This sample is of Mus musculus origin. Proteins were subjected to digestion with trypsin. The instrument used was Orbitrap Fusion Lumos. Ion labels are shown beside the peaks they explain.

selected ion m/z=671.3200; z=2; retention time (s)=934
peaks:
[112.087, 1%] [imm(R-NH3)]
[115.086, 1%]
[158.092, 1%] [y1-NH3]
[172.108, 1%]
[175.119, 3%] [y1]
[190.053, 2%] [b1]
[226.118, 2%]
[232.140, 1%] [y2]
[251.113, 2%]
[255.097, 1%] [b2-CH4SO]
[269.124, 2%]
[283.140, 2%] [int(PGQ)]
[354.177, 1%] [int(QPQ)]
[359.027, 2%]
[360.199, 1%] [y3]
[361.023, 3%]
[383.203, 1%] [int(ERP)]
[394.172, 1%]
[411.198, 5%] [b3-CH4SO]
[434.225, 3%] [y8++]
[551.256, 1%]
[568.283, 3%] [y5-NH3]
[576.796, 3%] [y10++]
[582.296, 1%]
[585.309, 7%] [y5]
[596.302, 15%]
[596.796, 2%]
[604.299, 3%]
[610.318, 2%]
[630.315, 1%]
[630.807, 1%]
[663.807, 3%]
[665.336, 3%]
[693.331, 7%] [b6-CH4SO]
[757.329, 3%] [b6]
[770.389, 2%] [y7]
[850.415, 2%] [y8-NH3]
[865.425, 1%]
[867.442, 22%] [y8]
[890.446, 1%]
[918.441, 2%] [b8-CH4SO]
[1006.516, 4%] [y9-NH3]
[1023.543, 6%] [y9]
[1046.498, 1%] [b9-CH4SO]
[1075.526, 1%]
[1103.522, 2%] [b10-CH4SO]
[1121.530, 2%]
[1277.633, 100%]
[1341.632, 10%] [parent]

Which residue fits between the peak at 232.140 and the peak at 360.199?
Subtraction gives 128.059, which matches the residue mass of glutamine (Q) (128.059).

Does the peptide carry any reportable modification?
Yes, report acetylation on the N-terminus and oxidation on M1.

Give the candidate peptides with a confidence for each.
[Acetyl]-M[Oxidation]ERPGQPQQGR
Reliability: very high
Alternatives: none found